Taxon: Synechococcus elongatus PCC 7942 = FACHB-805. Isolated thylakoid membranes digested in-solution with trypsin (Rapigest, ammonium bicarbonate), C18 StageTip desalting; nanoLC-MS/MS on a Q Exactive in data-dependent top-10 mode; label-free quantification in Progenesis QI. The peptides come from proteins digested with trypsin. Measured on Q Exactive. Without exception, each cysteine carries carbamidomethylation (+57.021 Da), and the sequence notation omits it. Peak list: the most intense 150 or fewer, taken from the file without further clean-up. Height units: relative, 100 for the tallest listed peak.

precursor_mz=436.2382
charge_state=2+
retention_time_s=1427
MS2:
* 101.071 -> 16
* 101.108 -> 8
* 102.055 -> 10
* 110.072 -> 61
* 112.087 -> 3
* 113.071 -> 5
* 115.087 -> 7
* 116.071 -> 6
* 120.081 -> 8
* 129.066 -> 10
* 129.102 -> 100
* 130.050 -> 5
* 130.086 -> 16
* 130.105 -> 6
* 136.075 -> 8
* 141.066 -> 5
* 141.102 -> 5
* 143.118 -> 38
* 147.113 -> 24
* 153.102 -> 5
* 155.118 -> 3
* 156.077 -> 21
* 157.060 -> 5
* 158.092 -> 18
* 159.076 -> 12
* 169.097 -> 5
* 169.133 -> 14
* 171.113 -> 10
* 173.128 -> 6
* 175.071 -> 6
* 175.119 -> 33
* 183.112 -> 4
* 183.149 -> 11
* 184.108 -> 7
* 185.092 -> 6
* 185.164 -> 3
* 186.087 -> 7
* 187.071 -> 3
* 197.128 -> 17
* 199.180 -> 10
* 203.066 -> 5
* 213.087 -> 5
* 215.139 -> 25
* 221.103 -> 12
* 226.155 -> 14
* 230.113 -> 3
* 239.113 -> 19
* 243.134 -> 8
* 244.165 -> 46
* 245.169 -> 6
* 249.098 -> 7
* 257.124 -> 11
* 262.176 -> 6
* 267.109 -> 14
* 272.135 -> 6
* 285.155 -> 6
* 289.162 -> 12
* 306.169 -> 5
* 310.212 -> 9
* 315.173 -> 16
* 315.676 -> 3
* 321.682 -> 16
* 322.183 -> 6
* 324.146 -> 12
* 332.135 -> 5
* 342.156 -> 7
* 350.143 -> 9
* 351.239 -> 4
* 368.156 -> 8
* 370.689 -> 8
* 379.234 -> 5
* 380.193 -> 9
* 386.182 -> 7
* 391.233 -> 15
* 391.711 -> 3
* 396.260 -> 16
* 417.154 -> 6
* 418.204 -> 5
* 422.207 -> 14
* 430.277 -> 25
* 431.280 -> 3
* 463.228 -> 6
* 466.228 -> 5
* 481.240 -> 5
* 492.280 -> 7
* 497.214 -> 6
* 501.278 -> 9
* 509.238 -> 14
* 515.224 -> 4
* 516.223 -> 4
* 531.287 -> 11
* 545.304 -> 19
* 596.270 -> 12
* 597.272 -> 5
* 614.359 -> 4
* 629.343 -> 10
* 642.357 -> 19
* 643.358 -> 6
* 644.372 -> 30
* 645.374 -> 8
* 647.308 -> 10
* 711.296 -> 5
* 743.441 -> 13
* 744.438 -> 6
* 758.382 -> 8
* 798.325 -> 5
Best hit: IEHTFPK
Assignment confidence: very strong
Not ruled out: none in contention
Mods: none; Formula: C41H62N10O11; Precursor error: +2.2 ppm; Bond coverage: 6 of 6; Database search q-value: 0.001; From protein: Uncharacterized protein (Synpcc7942_0843, Q31PZ5); Taxon: Synechococcus elongatus; Measured neutral mass: 870.462 Da; Peptide ends: one end was not made by the enzyme; Order not fixed by the main ion series: none
Peaks accounted for:
imm(K) 101.108
imm(E) 102.055
imm(H) 110.072
imm(F) 120.081
y1-H2O 129.102
y1-NH3 130.086
y1-H2O isotope 130.105
y1 147.113
a2 215.139
y2-H2O 226.155
b2 243.134
y2 244.165
y2 isotope 245.169
y5-H2O 2+ 306.169
y5 2+ 315.173
y5 2+ isotope 315.676
internal EHT-H2O 350.143
internal EHT 368.156
y6-H2O 2+ 370.689
b3 380.193
internal HTF 386.182
y3 391.233
b4-H2O 463.228
b4 481.240
y4 492.280
internal EHTF 515.224
y5 629.343
y6 758.382